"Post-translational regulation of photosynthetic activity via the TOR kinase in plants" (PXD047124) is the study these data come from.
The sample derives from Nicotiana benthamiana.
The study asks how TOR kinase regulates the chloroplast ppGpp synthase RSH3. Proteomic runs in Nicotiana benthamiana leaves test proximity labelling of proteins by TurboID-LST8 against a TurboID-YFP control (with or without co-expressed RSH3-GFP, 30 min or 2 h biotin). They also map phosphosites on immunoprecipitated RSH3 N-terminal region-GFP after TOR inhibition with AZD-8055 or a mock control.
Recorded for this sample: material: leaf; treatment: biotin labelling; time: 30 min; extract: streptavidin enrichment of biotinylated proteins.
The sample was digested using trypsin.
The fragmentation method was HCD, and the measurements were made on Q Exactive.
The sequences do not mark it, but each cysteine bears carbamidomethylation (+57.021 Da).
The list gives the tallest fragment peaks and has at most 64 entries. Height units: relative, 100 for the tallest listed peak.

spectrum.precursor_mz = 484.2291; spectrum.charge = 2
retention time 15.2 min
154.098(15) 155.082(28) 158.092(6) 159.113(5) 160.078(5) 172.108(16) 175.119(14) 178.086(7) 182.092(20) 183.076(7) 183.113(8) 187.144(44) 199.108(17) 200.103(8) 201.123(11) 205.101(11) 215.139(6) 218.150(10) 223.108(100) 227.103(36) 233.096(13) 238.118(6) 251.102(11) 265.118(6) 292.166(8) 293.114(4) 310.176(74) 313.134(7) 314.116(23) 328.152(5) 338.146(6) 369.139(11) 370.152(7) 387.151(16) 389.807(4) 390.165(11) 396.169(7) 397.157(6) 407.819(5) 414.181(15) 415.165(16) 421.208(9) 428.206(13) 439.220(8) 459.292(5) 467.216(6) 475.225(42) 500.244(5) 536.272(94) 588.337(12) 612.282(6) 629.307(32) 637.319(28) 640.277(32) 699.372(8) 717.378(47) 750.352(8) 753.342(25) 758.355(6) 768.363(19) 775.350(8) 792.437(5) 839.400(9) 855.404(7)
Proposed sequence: QAMTPEYK
Estimated confidence: 99%
Other candidates: none
Mods: none
Molecular formula: C42H66N10O14S
Calculated mass: 966.4481 Da
Mass error: -4.6 ppm
Share of listed intensity explained: 51%
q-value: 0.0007
From protein: Serine hydroxymethyltransferase (LOC104246713, A0A1U7YG19)
Observed mass: 966.444 Da
Fragment ions:
- y2, 310.176
- y3, 439.220
- y4, 536.272
- y5, 637.319
- y6, 768.363
- y7, 839.400
- b2, 200.103
- y2-H2O, 292.166
- y3-H2O, 421.208
- y6-H2O, 750.352
- b2-H2O, 182.092
- b2-NH3, 183.076
- b3-H2O, 313.134
- b3-NH3, 314.116
- b4-H2O, 414.181
- b4-NH3, 415.165
- b6-H2O, 640.277
- a2, 172.108
- prec-H2O++, 475.225
- internal TP, 199.108
- internal MT-CO, 205.101
- internal PE, 227.103
- internal MT, 233.096
- internal EY-CO, 265.118
- internal EY, 293.114
- internal TPE, 328.152
- internal PEY, 390.165